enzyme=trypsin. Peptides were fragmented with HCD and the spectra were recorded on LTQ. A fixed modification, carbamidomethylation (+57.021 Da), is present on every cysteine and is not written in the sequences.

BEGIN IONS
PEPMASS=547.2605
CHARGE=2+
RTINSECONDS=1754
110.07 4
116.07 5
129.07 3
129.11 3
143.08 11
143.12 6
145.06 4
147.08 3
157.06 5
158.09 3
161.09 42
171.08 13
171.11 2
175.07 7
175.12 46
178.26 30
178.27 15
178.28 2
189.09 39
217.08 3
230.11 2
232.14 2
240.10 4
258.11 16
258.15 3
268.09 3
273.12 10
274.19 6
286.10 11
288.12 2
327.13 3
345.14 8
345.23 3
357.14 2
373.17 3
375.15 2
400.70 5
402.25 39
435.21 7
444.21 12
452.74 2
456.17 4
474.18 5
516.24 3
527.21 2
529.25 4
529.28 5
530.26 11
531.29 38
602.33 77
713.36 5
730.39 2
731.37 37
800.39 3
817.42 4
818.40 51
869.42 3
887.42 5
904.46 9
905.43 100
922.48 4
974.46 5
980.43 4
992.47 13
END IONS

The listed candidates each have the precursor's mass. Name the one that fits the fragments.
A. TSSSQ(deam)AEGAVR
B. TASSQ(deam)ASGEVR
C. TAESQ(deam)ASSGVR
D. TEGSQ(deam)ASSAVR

The peptide is TSSSQ(deam)AEGAVR (A). Matches (b and y ions) = 11 for A, 3 for B, 3 for C and 6 for D.

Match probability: 0.99
Fragment assignments: 905.43 = y9, 602.33 = y6, 818.40 = y8, 175.12 = y1, 161.09 = a2, 189.09 = b2, 402.25 = y4, 531.29 = y5, 731.37 = y7, 258.11 = b3-H2O, 992.47 = y10, 171.08 = b2-H2O, 444.21 = y9-H2O(2+), 345.14 = b4-H2O, 175.07 = int(SS), 143.12 = int(AV-CO), 274.19 = y2, 713.36 = y7-H2O, 887.42 = y9-H2O, 400.70 = y8-H2O(2+), 474.18 = b5-H2O, 974.46 = y10-H2O, 157.06 = int(SS-H2O), 800.39 = y8-H2O, 217.08 = int(SQ(deam)), 147.08 = int(SS-CO), 345.23 = y3, 129.07 = int(GA), 158.09 = y1-NH3, 288.12 = int(SQ(deam)A), 375.15 = int(SSQ(deam)A), 171.11 = int(AV)